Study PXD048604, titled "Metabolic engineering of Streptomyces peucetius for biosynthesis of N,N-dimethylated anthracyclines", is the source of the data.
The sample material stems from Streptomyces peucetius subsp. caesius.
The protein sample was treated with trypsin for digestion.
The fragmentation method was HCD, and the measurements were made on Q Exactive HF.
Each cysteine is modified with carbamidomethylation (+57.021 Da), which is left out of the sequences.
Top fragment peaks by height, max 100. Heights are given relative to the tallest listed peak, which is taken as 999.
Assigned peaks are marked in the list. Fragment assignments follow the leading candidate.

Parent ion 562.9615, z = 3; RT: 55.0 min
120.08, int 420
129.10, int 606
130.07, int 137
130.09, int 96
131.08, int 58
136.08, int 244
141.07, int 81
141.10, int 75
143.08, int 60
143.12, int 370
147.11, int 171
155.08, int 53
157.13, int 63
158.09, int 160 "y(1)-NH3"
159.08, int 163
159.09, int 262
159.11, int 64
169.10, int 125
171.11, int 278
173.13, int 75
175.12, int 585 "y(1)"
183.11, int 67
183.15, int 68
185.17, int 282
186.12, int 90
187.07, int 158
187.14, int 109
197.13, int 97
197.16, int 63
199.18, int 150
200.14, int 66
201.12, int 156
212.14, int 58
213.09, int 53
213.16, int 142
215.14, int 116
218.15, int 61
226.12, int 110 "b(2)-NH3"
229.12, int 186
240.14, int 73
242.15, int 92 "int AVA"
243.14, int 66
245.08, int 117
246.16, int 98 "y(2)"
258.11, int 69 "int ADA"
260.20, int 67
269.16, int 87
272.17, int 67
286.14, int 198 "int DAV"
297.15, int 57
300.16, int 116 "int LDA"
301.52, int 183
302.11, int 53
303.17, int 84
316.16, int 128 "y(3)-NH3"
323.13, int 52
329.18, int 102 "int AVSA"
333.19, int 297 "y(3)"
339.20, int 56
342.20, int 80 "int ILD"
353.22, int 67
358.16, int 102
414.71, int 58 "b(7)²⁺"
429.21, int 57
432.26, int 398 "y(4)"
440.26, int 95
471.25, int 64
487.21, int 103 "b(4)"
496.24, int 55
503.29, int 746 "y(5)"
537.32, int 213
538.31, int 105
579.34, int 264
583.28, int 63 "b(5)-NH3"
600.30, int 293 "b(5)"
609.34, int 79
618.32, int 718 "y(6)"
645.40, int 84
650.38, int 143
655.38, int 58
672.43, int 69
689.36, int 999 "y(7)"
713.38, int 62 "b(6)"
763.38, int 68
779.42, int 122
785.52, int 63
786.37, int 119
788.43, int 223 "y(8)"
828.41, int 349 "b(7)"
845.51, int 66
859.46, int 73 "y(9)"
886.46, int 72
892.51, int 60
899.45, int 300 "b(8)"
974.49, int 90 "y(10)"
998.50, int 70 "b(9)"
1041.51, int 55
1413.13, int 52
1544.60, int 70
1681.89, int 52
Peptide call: NKDEILDAVADAVSAR
Assignment confidence: 98%
Cleavages seen: 12 of 15 | From protein: TetR/AcrR family transcriptional regulator C-terminal domain-containing protein (OGH68_07220, A0ABY6I375) | Measured neutral mass: 1685.863 Da | Residues whose order the peaks leave open: N1-E4